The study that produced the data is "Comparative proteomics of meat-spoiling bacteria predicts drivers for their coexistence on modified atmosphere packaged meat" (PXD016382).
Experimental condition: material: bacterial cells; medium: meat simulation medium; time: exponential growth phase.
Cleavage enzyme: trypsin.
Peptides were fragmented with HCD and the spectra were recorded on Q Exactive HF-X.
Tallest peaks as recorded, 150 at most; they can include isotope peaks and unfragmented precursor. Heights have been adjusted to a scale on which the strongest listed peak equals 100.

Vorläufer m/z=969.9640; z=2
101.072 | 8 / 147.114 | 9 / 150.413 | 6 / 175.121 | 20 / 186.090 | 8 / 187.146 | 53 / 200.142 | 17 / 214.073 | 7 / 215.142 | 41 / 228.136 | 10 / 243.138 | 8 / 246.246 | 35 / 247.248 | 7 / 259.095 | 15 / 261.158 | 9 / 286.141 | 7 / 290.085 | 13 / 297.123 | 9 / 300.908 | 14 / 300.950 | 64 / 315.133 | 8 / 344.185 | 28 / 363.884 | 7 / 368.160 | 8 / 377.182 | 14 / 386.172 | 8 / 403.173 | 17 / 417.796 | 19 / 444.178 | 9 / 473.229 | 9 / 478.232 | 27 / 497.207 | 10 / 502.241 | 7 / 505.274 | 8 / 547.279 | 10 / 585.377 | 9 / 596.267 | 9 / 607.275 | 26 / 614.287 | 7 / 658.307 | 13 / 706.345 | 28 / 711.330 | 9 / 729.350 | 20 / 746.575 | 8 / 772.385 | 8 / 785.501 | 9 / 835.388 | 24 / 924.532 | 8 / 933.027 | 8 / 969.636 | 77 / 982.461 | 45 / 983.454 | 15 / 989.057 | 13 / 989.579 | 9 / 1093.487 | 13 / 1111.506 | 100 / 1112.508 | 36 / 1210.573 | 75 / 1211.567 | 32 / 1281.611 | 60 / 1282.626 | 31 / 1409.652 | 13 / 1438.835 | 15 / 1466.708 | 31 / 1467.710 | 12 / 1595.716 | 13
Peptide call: TLEEGQAVEFEVETSDR (99%)
Elemental formula: C81H127N21O34 | Cleavages seen: 13 of 16 | Neutral mass: 1937.913 Da
Assignments: imm. Q (101.07) | y1 (175.12) | GQ internal (186.09) | a2 (187.15) | b2 (215.14) | LE internal (243.14) | EE internal (259.10) | EGQ-H2O internal (297.12) | EGQ internal (315.13) | b3 (344.19) | y3 (377.18) | EGQA internal (386.17) | EEGQ internal (444.18) | b4 (473.23) | y4 (478.23) | y5 (607.28) | b6 (658.31) | y6 (706.35) | b7 (729.35) | y7 (835.39) | y8 (982.46) | y9-H2O (1093.49) | y9 (1111.51) | y9 13C (1112.51) | y10 (1210.57) | y10 13C (1211.57) | y11 (1281.61)